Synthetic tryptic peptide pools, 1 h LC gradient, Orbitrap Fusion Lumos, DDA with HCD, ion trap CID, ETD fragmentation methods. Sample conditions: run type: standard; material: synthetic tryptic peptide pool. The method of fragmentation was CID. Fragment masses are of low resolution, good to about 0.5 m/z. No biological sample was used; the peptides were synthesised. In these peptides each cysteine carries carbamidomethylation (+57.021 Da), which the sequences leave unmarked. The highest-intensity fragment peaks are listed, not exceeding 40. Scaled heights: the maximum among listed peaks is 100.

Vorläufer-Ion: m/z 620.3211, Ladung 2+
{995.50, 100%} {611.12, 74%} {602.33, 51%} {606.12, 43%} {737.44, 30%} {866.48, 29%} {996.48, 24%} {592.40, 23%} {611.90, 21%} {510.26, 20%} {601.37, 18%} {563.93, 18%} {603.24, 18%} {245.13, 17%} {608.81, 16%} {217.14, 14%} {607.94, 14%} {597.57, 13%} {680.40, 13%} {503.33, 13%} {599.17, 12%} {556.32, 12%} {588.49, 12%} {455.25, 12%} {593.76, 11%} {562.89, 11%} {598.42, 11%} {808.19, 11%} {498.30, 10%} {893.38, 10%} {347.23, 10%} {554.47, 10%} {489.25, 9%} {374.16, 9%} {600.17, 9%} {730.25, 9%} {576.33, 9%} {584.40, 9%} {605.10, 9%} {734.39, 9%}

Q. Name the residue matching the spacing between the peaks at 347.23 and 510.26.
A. It works out to 163.03, which fits tyrosine (Y) (residue mass 163.06).

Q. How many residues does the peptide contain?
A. A total of 11 residues.

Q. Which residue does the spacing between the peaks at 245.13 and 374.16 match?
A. Difference 129.03, in line with glutamate (E) (residue mass 129.04).

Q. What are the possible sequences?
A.
- LMEEGGIYSLK (prob. 99%)

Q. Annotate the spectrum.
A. 217.14 a2+ | 245.13 b2+ | 347.23 y3+ | 374.16 b3+ | 498.30 y9++ | 503.33 b4+ | 510.26 y4+ | 563.93 y10++ | 599.17 b6-H2O+ | 611.12 precursor-H2O++ | 680.40 y6+ | 730.25 b7+ | 737.44 y7+ | 866.48 y8+ | 893.38 b8+ | 995.50 y9+ | 996.48 y9+ iso1

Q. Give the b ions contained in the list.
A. b2, b3, b4, b7 and b8.

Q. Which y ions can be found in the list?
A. y3, y4, y6, y7, y8, y9 and y10.

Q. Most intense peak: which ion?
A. The peak at m/z 995.50 comes from y9+, that is, the last 9 residues (EEGGIYSLK), charge 1+.

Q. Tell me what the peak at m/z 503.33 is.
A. The ion b4+ gives the peak at m/z 503.33; it corresponds to the first 4 residues (LMEE), charge 1+.